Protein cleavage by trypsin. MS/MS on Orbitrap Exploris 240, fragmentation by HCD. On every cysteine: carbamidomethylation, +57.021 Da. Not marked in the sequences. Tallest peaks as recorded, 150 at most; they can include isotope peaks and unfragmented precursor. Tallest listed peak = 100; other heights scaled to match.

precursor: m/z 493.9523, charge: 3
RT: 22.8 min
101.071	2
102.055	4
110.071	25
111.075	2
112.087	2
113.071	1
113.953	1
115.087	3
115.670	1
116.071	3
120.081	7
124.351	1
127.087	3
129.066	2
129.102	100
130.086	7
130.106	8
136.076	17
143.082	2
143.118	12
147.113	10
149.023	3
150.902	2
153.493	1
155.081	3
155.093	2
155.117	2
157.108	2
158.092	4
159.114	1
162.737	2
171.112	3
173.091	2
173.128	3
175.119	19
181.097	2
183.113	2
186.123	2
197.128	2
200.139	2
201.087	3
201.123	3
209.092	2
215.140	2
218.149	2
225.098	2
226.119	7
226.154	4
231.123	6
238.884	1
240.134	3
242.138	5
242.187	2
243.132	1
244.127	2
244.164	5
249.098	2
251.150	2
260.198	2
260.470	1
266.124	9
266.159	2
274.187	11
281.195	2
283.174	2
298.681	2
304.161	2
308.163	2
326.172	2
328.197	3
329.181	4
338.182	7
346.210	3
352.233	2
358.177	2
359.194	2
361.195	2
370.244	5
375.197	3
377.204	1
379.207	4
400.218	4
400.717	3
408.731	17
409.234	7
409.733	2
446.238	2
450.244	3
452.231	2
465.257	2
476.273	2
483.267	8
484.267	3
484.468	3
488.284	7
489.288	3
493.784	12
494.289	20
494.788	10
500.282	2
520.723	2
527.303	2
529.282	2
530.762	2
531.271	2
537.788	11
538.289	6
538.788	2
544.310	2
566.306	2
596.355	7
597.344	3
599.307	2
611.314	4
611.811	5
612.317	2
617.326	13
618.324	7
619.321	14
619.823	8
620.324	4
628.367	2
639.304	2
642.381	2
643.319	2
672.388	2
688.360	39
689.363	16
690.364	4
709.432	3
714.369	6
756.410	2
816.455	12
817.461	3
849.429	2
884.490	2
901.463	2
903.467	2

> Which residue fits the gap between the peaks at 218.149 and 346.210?
The interval measures 128.061 and matches glutamine (Q), residue mass 128.059.

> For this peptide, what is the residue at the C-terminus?
Lysine [K].

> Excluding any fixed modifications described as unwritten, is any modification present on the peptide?
None.

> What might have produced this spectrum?
  KHQITYLIHQAK - 0.99

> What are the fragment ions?
101.071 = imm(Q) | 110.071 = imm(H) | 111.075 = imm(H) isotope | 129.102 = y1-H2O | 130.086 = y1-NH3 | 130.106 = y1-H2O isotope | 136.076 = imm(Y) | 147.113 = y1 | 200.139 = y2-H2O | 201.123 = y2-NH3 | 218.149 = y2 | 242.138 = y4²⁺ | 266.159 = b2 | 298.681 = y5²⁺ | 328.197 = y3-H2O | 329.181 = y3-NH3 | 346.210 = y3 | 377.204 = b6-H2O²⁺ | 465.257 = y4-H2O | 483.267 = y4 | 484.267 = y4 isotope | 488.284 = precursor-NH3³⁺ | 596.355 = y5 | 709.432 = y6 | 884.490 = b7

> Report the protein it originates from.
Proline-rich protein PRCC (PRCC, Q92733), residues 454 to 465.

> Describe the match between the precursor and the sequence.
Taking 493.9525 as the calculated m/z, the error equals -0.5 ppm.